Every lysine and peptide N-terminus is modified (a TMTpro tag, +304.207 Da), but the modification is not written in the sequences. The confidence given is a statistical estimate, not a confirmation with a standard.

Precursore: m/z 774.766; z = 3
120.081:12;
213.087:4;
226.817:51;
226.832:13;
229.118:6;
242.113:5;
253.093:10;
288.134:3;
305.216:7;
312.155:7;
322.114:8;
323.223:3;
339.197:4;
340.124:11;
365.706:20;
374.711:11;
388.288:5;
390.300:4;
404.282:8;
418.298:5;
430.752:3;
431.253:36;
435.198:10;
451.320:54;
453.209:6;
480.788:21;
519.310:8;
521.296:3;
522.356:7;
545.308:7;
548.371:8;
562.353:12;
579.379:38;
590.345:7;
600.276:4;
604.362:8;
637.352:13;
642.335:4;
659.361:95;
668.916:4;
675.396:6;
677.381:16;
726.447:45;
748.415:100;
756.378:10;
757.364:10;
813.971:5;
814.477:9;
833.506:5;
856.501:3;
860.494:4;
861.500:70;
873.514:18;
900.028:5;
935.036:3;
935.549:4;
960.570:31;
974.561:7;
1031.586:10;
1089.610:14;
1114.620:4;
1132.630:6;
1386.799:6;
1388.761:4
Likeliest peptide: VDASAIVETTGTFFQK [99%]
Molecular formula: C93[13C]14H170N20[15N]4O32 | Matched intensity: 61% | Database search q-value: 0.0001 | Species: Bdellovibrio bacteriovorus | Measured neutral mass: 2321.276 Da | Stretches of unproven order: none
Peaks accounted for: 451.320 (y1+), 579.379 (y2+), 726.447 (y3+), 873.514 (y4+), 974.561 (y5+), 1031.586 (y6+), 1132.630 (y7+), 404.282 (b1+), 519.310 (b2+), 590.345 (b3+), 677.381 (b4+), 748.415 (b5+), 861.500 (b6+), 960.570 (b7+), 1089.610 (b8+), 1114.620 (y7-H2O+), 659.361 (b4-H2O+), 562.353 (a3+), 833.506 (a6+), 229.118 (internal VE), 120.081 (imm F), 305.216 (intact tag)

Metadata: The sample was taken from Bdellovibrio bacteriovorus HD100. Experimental condition: strain: HD100 and K-12 MG1655; material: cell pellet; genotype: wild type; medium: Ca/HEPES buffer. Proteolytic enzyme: trypsin. Mass spectrometer used: Orbitrap Fusion Lumos.